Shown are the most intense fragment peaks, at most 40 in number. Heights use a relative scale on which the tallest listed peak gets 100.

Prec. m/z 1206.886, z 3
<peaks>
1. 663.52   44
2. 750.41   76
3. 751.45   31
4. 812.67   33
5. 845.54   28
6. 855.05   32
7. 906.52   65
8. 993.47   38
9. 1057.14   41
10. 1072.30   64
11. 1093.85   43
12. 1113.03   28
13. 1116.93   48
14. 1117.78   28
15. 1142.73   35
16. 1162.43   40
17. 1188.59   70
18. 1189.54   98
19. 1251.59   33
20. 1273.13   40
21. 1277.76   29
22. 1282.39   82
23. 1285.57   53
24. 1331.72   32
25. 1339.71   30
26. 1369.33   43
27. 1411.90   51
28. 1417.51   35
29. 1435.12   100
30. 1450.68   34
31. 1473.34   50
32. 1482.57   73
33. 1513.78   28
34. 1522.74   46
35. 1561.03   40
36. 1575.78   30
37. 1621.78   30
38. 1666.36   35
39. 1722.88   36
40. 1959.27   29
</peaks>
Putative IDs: none found
Observed mass: 3617.636 Da

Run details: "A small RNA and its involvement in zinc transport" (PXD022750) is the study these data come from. Species of origin: Haloferax volcanii. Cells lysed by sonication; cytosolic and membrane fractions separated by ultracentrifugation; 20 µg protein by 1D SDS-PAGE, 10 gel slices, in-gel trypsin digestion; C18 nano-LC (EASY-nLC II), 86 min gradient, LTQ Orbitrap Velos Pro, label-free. Sample details: strain: H66; genotype: wild type; material: cells; extract: cytosolic fraction; medium: Hv-Ca medium with uracil; time: exponential phase (OD650 0.6-0.74). The proteins had been digested by trypsin. The spectra come from LTQ Orbitrap Velos, and fragmentation was by CID. Fragments were measured at unit resolution, so match them within 0.5 m/z.